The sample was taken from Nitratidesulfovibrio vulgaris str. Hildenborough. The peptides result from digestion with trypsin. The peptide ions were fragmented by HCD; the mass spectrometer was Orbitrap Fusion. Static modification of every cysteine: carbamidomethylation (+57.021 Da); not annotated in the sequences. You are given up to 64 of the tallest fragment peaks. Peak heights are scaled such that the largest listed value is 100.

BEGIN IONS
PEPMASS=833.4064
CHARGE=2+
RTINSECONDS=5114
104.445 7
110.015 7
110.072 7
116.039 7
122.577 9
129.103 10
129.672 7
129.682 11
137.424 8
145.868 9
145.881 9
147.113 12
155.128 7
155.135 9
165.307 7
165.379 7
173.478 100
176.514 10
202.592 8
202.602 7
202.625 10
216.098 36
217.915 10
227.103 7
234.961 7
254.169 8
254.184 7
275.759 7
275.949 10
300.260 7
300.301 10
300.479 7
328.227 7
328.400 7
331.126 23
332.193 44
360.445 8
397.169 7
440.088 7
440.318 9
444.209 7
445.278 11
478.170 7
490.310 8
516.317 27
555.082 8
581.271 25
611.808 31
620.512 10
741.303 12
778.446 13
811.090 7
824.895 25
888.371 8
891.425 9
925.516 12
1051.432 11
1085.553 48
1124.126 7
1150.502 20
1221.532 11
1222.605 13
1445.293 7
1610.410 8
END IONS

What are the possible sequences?
NTDIHCFYVAIGQK
Est. probability: 99%
Runners-up: none close

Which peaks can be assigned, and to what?
1085.553 -> y9, 332.193 -> y3, 216.098 -> b2, 611.808 -> y10++, 516.317 -> y5, 581.271 -> b5, 824.895 -> parent-NH3++, 331.126 -> b3, 1150.502 -> b9, 778.446 -> y7, 1222.605 -> y10, 925.516 -> y8, 741.303 -> b6, 147.113 -> y1, 1221.532 -> b10, 445.278 -> y4, 1051.432 -> b8, 129.103 -> y1-H2O, 888.371 -> b7, 110.072 -> imm. H, 444.209 -> b4

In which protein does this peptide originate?
ATP synthase subunit alpha (atpA, Q72E02), residues 188 to 201.

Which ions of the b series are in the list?
b2, b3, b4, b5, b6, b7, b8, b9 and b10.